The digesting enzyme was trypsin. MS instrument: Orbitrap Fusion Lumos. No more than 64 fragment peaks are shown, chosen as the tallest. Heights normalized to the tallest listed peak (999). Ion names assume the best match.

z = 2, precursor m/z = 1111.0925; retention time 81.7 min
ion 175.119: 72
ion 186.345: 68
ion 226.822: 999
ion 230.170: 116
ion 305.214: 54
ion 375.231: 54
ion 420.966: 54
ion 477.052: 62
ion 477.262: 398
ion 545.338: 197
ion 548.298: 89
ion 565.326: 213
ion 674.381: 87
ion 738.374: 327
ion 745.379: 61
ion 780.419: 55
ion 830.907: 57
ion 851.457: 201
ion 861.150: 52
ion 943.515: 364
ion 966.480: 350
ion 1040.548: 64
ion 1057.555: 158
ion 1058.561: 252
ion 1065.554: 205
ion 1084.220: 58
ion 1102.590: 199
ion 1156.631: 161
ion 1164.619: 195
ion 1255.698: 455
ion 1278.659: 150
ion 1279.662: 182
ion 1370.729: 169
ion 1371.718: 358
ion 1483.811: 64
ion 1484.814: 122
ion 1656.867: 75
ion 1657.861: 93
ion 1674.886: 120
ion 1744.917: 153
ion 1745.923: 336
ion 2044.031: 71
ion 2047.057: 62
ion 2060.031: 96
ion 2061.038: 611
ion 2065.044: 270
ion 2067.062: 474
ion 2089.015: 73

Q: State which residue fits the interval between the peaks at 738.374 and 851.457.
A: Gap 113.083: leucine or isoleucine (L/I), residue mass 113.084.

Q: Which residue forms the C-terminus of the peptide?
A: Arginine, symbol R.

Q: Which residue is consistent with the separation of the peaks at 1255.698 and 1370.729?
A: The spacing of 115.031 matches aspartate (D), whose residue mass is 115.027.

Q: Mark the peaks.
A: 1255.698: y12 | 477.262: b2 | 943.515: y9 | 966.480: b6 | 738.374: b4 | 1065.554: b7 | 851.457: b5 | 1102.590: p-NH3++ | 545.338: y5 | 1164.619: b8 | 1279.662: b9 M+1 | 1370.729: y13 | 1156.631: y11 | 1057.555: y10 | 1744.917: y16 | 1278.659: b9 | 1657.861: y15-NH3 M+1 | 548.298: b3 | 674.381: y6 | 1656.867: y15-NH3 | 175.119: y1 | 1483.811: y14 | 1040.548: y10-NH3 | 2047.057: b17 | 375.231: y3 | 305.214: intact tag

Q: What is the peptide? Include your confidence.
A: (+304.21)-GDAW(+3.99)IDVVNPATEAVISR (prob. 90%)

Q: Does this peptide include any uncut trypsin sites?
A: No, none.

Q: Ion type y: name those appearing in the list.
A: y1, y3, y5, y6, y9, y10, y11, y12, y13, y14 and y16.